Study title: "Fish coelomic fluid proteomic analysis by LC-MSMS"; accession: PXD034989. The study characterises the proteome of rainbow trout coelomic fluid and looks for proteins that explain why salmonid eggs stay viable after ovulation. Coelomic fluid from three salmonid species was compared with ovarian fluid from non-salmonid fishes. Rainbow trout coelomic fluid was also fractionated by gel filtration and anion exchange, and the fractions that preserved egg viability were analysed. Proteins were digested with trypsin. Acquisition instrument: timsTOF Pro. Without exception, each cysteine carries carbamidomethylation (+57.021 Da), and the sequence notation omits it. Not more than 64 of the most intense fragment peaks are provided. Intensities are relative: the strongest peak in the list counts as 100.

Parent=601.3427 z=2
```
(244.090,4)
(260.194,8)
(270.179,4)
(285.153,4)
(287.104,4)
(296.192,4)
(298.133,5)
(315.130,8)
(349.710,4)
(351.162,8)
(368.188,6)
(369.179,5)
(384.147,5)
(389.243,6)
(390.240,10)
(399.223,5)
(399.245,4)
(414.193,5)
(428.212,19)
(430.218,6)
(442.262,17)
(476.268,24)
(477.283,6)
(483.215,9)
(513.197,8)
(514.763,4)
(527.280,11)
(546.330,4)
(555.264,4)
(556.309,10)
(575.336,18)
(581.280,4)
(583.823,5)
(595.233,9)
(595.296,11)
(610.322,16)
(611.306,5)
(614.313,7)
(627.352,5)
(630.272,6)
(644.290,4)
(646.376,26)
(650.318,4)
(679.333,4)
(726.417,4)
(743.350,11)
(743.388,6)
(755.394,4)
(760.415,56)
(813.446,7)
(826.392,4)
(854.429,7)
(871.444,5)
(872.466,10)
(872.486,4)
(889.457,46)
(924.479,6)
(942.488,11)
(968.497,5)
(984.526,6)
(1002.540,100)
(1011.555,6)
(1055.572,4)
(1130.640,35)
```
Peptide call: AKLENAVSELK
Confidence: low
Other possibilities: AKIENAVSELK - low
Peak assignments for the leading candidate: 260.194 (y2), 285.153 (int NAV), 296.192 (b3-NH3), 315.130 (int ENA), 389.243 (y3), 428.212 (int LENA), 442.262 (b4), 476.268 (y4), 556.309 (b5), 575.336 (y5), 610.322 (b6-NH3), 627.352 (b6), 646.376 (y6), 726.417 (b7), 743.388 (y7-NH3), 760.415 (y7), 813.446 (b8), 871.444 (y8-H2O), 889.457 (y8), 924.479 (b9-H2O), 942.488 (b9), 984.526 (y9-H2O), 1002.540 (y9), 1055.572 (b10), 1130.640 (y10)